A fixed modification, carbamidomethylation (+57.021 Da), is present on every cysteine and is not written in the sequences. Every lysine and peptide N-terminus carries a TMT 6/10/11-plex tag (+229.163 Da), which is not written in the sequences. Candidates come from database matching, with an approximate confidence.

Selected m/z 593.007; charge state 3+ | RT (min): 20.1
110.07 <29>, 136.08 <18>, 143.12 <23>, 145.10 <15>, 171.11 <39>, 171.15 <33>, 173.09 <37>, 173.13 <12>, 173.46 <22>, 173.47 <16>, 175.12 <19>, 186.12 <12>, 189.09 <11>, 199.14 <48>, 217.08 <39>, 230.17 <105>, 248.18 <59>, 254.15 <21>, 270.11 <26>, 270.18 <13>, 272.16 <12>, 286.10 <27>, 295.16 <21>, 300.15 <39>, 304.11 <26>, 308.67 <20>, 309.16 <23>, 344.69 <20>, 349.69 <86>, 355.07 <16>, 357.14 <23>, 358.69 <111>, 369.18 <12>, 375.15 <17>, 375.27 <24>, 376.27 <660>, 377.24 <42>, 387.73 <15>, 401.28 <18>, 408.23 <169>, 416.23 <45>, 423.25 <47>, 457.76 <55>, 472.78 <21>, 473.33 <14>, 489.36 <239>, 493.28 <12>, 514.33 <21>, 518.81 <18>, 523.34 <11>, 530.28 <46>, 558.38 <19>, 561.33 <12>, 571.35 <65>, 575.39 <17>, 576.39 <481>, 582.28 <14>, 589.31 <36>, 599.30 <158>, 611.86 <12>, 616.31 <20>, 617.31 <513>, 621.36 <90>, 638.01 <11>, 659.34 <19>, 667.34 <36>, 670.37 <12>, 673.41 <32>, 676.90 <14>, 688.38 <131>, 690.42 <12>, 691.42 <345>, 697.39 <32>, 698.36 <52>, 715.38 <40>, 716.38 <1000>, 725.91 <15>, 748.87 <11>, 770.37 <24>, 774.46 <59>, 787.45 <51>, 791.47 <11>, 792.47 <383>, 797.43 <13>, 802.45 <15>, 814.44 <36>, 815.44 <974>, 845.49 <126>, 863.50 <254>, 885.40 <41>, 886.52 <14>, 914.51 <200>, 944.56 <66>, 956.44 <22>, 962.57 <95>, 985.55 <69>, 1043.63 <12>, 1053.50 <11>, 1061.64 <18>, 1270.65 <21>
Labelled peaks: 376.27 y1+, 489.36 y2+, 576.39 y3+, 691.42 y4+, 792.47 y5+, 863.50 y6+, 962.57 y7+, 1061.64 y8+, 416.23 b2+, 530.28 b3+, 617.31 b4+, 716.38 b5+, 815.44 b6+, 914.51 b7+, 985.55 b8+, 558.38 y3-H2O+, 673.41 y4-H2O+, 774.46 y5-H2O+, 387.73 y5-H2O++, 845.49 y6-H2O+, 423.25 y6-H2O++, 944.56 y7-H2O+, 472.78 y7-H2O++, 1043.63 y8-H2O+, 599.30 b4-H2O+, 698.36 b5-H2O+, 797.43 b6-H2O+, 1270.65 b11-H2O+, 589.31 a4+, 688.38 a5+, 787.45 a6+, 886.52 a7+, 143.12 int VA-CO, 145.10 int AT-CO, 171.11 int VA, 171.15 int VV-CO, 173.09 int AT, 189.09 int TD-CO, 199.14 int VV, 217.08 int TD, 254.15 int VAT-H2O, 270.18 int VVA, 272.16 int VAT, 286.10 int TDS-H2O, 304.11 int TDS, 375.15 int ATDS, 230.17 cleaved tag
Candidates: {"ADNSVVVATDSIK": "near certain, 99%"}
PTMs: only the fixed ones
Molecular formula: C71[13C]8H135N17[15N]2O26
Monoisotopic mass: 1776.0035 Da
Source protein: Uricase (CTHT_0071370, G0SFM4)
Observed mass: 1775.999 Da
Order not shown by the fragments: A1-D2

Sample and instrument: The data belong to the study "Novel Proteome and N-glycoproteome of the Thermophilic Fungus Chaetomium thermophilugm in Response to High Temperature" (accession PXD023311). The sample comes from Thermochaetoides thermophila. The peptides come from proteins digested with trypsin. Peptides were fragmented with HCD and the spectra were recorded on Q Exactive Plus.